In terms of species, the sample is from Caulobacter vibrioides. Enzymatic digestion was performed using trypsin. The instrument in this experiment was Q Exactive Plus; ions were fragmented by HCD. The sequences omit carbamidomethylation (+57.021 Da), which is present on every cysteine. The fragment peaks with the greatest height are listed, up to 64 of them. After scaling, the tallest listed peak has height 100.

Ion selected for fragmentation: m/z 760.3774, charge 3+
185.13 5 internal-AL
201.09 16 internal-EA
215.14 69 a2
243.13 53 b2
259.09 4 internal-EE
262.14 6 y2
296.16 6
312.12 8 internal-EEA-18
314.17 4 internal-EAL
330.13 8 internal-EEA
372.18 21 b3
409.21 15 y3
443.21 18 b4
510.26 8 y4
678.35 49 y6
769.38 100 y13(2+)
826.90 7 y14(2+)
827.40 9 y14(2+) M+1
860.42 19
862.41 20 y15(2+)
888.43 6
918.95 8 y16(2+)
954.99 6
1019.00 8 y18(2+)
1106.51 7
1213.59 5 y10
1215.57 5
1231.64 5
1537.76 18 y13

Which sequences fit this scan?
LEEALADPNLYTRDPATFDK, probability 0.99

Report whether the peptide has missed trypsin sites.
n = 1; after R13.

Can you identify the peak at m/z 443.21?
m/z 443.21 corresponds to b4, i.e. the first 4 residues (LEEA), charge 1+.